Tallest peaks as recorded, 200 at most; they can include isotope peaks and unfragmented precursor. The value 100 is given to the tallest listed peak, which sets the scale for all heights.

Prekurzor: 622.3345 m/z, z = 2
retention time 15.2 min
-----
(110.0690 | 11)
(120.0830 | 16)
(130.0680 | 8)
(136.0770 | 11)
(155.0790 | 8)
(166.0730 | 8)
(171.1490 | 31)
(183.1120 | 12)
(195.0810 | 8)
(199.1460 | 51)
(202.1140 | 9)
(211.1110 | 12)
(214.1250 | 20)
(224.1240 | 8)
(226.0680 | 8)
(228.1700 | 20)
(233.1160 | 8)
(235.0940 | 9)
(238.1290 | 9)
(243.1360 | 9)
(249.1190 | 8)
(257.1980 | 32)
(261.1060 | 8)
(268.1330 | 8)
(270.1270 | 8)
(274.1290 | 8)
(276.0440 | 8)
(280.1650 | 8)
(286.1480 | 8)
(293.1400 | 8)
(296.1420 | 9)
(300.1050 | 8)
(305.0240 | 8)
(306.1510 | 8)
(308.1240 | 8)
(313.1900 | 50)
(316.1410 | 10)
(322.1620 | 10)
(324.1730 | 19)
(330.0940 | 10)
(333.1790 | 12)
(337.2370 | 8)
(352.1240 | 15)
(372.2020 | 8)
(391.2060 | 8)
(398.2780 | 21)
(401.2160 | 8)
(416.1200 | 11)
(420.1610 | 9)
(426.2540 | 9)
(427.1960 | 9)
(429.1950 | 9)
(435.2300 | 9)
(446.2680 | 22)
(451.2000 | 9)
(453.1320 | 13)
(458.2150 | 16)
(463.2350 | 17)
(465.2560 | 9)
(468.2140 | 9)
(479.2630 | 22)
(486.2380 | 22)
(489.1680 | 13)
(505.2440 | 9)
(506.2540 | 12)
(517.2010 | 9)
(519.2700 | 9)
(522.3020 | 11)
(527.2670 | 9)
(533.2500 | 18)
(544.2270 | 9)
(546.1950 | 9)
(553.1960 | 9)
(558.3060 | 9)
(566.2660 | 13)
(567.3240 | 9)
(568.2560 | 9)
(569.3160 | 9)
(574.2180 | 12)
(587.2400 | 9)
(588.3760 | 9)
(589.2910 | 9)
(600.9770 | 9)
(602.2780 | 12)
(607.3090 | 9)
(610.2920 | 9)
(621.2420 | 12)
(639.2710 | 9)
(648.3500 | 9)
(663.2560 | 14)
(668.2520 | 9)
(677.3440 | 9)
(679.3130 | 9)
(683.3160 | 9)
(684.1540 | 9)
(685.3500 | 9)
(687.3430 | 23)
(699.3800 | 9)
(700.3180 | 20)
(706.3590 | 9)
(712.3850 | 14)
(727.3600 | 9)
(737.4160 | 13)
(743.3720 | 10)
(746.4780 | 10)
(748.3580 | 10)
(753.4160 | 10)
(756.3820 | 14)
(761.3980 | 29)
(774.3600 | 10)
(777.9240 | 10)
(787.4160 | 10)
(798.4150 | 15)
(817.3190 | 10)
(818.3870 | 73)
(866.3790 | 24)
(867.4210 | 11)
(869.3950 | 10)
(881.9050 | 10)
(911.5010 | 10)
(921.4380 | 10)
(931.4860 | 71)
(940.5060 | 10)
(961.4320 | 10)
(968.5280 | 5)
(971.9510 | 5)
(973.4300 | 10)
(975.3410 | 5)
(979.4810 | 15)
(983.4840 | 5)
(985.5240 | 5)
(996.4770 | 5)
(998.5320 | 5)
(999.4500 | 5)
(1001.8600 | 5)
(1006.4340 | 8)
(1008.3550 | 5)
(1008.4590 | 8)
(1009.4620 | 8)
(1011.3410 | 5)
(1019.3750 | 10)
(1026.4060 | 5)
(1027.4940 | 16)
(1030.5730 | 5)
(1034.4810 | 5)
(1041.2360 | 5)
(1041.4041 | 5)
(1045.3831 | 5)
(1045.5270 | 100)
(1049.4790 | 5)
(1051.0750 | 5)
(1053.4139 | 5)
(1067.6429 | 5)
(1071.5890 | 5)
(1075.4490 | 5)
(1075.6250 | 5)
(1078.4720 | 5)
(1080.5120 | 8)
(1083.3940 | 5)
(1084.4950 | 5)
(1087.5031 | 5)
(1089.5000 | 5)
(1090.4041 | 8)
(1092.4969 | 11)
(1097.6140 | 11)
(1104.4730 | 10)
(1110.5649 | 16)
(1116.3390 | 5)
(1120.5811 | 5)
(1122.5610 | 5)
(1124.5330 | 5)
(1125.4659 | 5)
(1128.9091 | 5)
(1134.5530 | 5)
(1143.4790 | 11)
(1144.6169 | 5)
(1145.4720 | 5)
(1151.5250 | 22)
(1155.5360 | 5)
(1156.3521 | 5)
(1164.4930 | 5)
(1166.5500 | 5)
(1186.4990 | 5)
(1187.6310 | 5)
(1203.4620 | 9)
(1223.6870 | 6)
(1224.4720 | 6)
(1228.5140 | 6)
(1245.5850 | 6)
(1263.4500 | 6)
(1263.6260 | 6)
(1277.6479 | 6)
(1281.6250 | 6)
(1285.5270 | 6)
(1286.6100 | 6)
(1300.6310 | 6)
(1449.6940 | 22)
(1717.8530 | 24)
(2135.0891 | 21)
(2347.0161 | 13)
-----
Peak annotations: 171.1490: a2 | 199.1460: b2 | 313.1900: b3 | 333.1790: y3 | 446.2680: y4 | 743.3720: y7-H2O | 761.3980: y7 | 798.4150: b8 | 818.3870: y8 | 911.5010: b9 | 931.4860: y9 | 1027.4940: y10-H2O | 1045.5270: y10 | 1144.6169: y11
Candidates:
* VVNIGAEDLKEG [very high]
Chemical formula: C53H90N14O20; Error: +7.1 ppm; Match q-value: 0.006; Protein match: Plastin-2 (LCP1, P13796); Precursor neutral mass: 1242.654 Da; Order not shown by the fragments: A6-D8, K10-G12

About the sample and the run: Taxon: Homo sapiens. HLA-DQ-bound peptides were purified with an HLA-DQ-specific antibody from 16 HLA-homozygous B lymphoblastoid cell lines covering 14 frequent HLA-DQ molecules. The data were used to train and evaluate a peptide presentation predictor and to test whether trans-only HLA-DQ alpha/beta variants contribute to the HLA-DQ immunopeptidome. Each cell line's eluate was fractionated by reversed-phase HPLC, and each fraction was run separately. Sample conditions: run type: fraction series; strain: IHW09063; material: HLA-homozygous B lymphoblastoid cells; medium: RPMI with 15% fetal bovine serum and sodium pyruvate; extract: HLA-DQ-bound peptides (SPVL3 antibody affinity eluate); fraction: RP-HPLC fraction 19. Take into account that no protease digestion was applied to these peptides. These spectra were measured on TripleTOF 5600.